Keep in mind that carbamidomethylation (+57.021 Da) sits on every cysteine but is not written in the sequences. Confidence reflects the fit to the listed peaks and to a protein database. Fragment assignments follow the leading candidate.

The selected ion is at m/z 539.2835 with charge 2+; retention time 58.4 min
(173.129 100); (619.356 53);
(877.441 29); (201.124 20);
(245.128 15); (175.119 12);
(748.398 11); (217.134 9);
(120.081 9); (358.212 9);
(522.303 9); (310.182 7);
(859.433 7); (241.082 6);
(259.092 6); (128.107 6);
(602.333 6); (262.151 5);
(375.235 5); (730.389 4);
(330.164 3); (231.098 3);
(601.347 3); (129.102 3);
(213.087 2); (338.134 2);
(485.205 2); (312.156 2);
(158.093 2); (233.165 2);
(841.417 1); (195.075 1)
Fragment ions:
- 175.119: y1 +R
- 262.151: y2 +S
- 375.235: y3 +L
- 522.303: y4 +F
- 619.356: y5 +P
- 310.182: y5(2+)
- 748.398: y6 +E
- 877.441: y7 +E
- 201.124: b2 +SI
- 330.164: b3 +E
- 158.093: y1-NH3
- 245.128: y2-NH3
- 358.212: y3-NH3
- 601.347: y5-H2O
- 602.333: y5-NH3
- 730.389: y6-H2O
- 859.433: y7-H2O
- 312.156: b3-H2O
- 173.129: a2
- 231.098: int(EE-CO)
- 241.082: int(EE-H2O)
- 259.092: int(EE)
- 120.081: imm F
Best match: SIEEPFLSR - 0.99
Modifications: none
Molecular formula: C48H76N12O16
Theoretical neutral mass: 1076.5502 Da
Mass error: +2.1 ppm
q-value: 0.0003
From protein: phenylalanine--tRNA ligase (pheS, Q73RH9)
Neutral mass: 1076.552 Da

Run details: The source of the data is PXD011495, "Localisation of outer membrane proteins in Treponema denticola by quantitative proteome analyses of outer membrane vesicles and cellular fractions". Organism: Treponema denticola ATCC 35405. Recorded for this sample: strain: ATCC 35405. The digest was prepared with trypsin. The fragmentation method was HCD, and the measurements were made on Q Exactive.